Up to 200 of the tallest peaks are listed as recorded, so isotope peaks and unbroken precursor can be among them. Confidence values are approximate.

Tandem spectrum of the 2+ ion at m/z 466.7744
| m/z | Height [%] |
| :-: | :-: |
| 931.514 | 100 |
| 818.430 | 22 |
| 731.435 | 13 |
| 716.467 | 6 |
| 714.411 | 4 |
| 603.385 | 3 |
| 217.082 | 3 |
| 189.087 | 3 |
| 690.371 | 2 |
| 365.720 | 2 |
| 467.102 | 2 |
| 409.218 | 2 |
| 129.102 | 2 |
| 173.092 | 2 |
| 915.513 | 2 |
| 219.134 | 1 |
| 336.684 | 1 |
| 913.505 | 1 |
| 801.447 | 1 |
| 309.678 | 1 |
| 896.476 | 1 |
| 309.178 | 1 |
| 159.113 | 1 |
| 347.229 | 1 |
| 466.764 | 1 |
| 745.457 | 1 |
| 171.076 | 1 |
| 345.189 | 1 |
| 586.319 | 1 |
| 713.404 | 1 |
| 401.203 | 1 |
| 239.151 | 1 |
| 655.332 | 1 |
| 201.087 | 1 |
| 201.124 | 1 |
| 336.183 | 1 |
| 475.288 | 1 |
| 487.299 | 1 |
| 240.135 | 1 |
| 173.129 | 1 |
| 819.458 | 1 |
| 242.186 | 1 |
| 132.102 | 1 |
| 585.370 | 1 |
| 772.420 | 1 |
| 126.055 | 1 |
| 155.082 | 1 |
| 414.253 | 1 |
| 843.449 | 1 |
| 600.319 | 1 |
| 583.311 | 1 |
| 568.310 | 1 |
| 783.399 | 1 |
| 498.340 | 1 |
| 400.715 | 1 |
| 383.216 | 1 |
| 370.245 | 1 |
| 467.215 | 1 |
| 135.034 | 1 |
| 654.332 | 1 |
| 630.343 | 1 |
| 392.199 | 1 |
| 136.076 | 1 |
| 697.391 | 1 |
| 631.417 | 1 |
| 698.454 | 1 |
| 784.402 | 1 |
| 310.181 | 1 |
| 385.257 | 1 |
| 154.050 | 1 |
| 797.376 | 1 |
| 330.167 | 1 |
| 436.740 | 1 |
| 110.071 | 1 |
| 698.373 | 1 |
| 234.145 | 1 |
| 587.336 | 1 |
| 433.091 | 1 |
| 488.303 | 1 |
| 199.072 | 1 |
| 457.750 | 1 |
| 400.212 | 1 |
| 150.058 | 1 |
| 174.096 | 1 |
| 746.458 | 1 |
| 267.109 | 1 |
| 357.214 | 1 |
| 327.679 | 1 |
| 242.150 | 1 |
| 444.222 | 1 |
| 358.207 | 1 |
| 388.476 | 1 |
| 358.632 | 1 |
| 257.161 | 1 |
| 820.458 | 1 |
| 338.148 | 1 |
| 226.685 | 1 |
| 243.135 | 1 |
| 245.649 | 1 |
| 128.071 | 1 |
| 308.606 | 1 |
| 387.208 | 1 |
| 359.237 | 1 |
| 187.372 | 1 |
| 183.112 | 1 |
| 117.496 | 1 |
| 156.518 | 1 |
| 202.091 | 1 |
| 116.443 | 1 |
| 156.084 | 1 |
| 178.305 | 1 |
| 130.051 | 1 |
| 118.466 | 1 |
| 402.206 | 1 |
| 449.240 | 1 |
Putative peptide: SEIKQKSL
How sure: 0.90
Monoisotopic mass: 931.5338 Da
Mass error: +0.4 ppm
Matched intensity: 13%
Bond coverage: 6 of 7
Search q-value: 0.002
From protein: WW domain-binding protein 4 (WBP4, O75554)
Neutral mass: 931.534 Da
Ion assignments:
132.10	y1 +L
219.13	y2 +S
347.23	y3 +K
475.29	y4 +Q
603.39	y5 +K
716.47	y6 +I
217.08	b2 +SE
330.17	b3 +I
586.32	b5 +KQ
714.41	b6 +K
801.45	b7 +S
201.12	y2-H2O
585.37	y5-H2O
698.45	y6-H2O
414.25	y7-H2O++
199.07	b2-H2O
568.31	b5-H2O
697.39	b6-NH3
189.09	a2

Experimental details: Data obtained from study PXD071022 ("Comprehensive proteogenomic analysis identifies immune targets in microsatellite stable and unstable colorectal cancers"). Sample source (organism): Homo sapiens. The sample: material: primary tumor tissue (large intestine); clinical group: colorectal adenocarcinoma; extract: HLA class I peptides (W6/32 immunoprecipitation). Sample preparation did not include digestion with a protease. Instrument: Orbitrap Ascend.